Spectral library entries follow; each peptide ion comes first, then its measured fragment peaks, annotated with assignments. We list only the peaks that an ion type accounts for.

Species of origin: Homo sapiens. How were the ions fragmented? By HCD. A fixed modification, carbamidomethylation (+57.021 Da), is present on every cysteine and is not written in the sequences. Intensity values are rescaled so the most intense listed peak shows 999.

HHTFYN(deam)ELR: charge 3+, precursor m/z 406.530
102.055|85 imm. E
110.072|250 imm. H
120.081|787 imm. F
136.076|999 imm. Y
158.093|51 y1-NH3
175.119|230 y1
217.082|45 N(deam)E-CO internal
221.128|54 TF-CO internal
245.078|15 N(deam)E internal
249.125|22 TF internal
271.176|47 y2-NH3
275.125|332 b2
288.204|304 y2
358.160|54 b3-H2O
376.173|97 b3
399.234|24 y3-H2O
417.247|229 y3
505.231|70 b4-H2O
515.245|67 y4-NH3
523.241|110 b4
532.273|483 y4
677.322|19 y5-H2O
695.334|201 y5
ID confidence: 99%

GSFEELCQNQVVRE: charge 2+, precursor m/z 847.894
101.071|102 imm. Q
102.056|93 imm. E
120.081|934 imm. F
274.121|186 b3-H2O
277.119|174 FE internal
292.128|388 b3
304.161|528 y2
403.227|379 y3
406.162|100 FEE internal
502.296|370 y4
744.400|450 y6
872.454|345 y7
1032.485|999 y8
1145.560|473 y9
1274.603|352 y10
ID confidence: 99%

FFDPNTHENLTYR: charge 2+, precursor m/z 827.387
120.081|351 imm. F
136.075|57 imm. Y
175.118|70 y1
212.103|99 PN internal
239.113|18 TH internal
267.148|180 a2
295.142|81 b2
313.149|44 PNT internal
338.182|45 y2
410.170|72 b3
439.228|64 y3
466.733|47 y7++
508.252|50 y8-H2O++
517.256|86 y8++
552.319|16 y4
574.276|76 y9++
613.800|143 y10-H2O++
614.290|121 y10-NH3++
622.803|999 y10++
666.355|116 y5
671.311|36 y11-H2O++
680.316|134 y11++
753.852|49 y12++
795.398|179 y6
818.873|51 precursor-NH3++
932.455|228 y7
1033.505|153 y8
1147.550|97 y9
1227.578|19 y10-NH3
1244.601|313 y10
1359.621|95 y11
ID confidence: 99%